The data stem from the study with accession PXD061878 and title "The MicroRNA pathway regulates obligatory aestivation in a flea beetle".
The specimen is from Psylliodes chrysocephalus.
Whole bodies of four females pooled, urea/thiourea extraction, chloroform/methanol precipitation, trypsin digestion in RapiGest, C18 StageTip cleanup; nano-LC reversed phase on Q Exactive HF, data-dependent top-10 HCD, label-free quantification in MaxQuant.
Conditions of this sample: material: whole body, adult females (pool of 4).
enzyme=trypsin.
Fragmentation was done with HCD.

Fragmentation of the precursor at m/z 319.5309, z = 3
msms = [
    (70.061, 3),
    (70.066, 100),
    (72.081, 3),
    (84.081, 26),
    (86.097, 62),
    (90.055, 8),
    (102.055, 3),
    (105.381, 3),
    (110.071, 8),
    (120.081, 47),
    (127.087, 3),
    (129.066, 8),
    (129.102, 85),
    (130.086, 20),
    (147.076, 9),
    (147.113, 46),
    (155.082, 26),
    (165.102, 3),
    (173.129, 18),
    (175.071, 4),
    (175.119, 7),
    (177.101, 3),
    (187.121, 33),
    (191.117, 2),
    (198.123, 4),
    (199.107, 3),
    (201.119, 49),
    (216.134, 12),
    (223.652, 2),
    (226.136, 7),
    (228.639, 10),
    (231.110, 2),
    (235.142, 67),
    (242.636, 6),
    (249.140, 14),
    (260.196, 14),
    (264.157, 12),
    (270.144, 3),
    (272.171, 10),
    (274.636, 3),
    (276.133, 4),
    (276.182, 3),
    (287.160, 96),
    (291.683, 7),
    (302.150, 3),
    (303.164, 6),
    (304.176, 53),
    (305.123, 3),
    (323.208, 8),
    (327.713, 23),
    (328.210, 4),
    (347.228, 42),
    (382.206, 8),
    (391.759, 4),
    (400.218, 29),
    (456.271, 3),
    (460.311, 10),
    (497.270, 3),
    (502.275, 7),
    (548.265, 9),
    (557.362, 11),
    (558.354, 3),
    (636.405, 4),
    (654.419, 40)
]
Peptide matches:
* SSKPPLSLK (99%)
Modifications: none
Protein match: Acyl carrier protein (PSYICH_LOCUS10494, A0A9P0D144)
Position in protein: 65-73
Order not shown by the fragments: none
Peak identities:
- immonium P, 70.066
- immonium K-NH3, 84.081
- immonium L/I, 86.097
- y1-H2O, 129.102
- y1-NH3, 130.086
- a2, 147.076
- y1, 147.113
- b2, 175.071
- b5²⁺, 249.140
- y2, 260.196
- b3, 303.164
- int. KPP, 323.208
- y6²⁺, 327.713
- y3, 347.228
- b4-H2O, 382.206
- y7²⁺, 391.759
- b4, 400.218
- y4, 460.311
- b5, 497.270
- y5, 557.362
- y6-H2O, 636.405
- y6, 654.419